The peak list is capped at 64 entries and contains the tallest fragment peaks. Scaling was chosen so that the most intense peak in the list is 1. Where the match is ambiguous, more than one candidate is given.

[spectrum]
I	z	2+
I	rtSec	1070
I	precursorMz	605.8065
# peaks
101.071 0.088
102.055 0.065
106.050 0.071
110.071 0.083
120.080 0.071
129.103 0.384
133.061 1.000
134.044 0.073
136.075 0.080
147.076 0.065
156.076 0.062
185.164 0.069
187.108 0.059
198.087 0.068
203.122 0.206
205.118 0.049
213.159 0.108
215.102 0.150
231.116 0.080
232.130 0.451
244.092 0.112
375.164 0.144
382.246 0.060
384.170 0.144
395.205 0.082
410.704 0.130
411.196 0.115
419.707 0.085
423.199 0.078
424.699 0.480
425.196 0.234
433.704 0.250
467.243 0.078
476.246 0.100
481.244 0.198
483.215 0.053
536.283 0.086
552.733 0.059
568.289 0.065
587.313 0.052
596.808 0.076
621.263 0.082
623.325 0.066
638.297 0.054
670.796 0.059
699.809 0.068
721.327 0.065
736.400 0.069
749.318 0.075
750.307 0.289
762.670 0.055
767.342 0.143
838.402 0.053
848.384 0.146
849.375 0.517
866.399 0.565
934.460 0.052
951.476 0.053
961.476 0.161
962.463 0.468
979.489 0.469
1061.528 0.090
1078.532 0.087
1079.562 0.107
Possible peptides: {"QDSLGHEVIVN": "99%"}
Monoisotopic mass: 1209.5990 Da; Precursor mass error: -0.4 ppm; Explained intensity: 72%; Protein's organism: Homo sapiens
Annotation:
133.061,y1
232.130,y2
244.092,b2
638.297,b6
767.342,b7
384.170,b7 2+
866.399,b8
433.704,b8 2+
979.489,b9
215.102,y2-NH3
483.215,b5-H2O
621.263,b6-NH3
749.318,b7-H2O
750.307,b7-NH3
375.164,b7-H2O 2+
848.384,b8-H2O
849.375,b8-NH3
424.699,b8-H2O 2+
425.196,b8-NH3 2+
961.476,b9-H2O
962.463,b9-NH3
481.244,b9-H2O 2+
1061.528,b10-NH3
101.071,a1
838.402,a8
596.808,precursor-H2O 2+
185.164,VI-CO internal
213.159,VI internal
395.205,SLGH internal
423.199,GHEV internal
102.055,imm. E
110.071,imm. H

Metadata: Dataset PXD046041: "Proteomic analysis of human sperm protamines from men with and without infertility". The analysed material came from Homo sapiens. Sample conditions: material: sperm; extract: acid-extracted protamines, gel bands of protamine 1 and 2. Digestion enzyme: chymotrypsin. Instrument for these spectra: Orbitrap Fusion Lumos.